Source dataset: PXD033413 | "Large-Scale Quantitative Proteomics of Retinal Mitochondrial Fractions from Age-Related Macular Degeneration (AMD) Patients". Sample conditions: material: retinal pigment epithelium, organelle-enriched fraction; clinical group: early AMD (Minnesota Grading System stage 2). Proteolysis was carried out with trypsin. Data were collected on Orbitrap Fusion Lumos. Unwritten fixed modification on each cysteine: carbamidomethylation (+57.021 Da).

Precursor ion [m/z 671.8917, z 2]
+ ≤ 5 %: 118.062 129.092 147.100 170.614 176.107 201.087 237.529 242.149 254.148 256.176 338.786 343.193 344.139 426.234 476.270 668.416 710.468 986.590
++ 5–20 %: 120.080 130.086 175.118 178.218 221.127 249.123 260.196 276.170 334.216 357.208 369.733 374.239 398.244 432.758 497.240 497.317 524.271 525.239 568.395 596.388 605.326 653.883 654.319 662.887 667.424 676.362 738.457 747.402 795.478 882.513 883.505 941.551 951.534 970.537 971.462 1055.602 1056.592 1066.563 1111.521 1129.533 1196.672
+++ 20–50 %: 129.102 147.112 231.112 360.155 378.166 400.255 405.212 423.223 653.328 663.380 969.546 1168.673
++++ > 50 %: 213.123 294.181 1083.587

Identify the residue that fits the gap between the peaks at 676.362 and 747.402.
That is a gap of 71.040, so it matches alanine (A) (residue mass 71.037).

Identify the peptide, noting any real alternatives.
1. RVIQVAAGSSNLK (confident)

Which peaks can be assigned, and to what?
129.102 is y1-H2O, 130.086 is y1-NH3, 147.112 is y1, 242.149 is internal VAA, 256.176 is b2, 260.196 is y2, 334.216 is b6(2+), 357.208 is y3-NH3, 369.733 is b7(2+), 374.239 is y3, 398.244 is b8(2+), 432.758 is b9-H2O(2+), 476.270 is b10-H2O(2+), 497.317 is b4, 568.395 is a5, 596.388 is b5, 605.326 is y6, 662.887 is parent-H2O(2+), 663.380 is parent-NH3(2+), 667.424 is b6, 676.362 is y7, 710.468 is a7, 738.457 is b7, 747.402 is y8, 795.478 is b8, 882.513 is b9, 941.551 is a10, 951.534 is b10-H2O, 969.546 is b10, 1066.563 is b11-NH3, 1083.587 is b11, 1168.673 is y12-H2O, 1196.672 is b12

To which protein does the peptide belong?
Aldehyde dehydrogenase, mitochondrial (ALDH2, P05091), residues 268 to 280.

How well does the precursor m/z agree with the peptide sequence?
Taking 671.8937 as the calculated m/z, the error equals -3.0 ppm.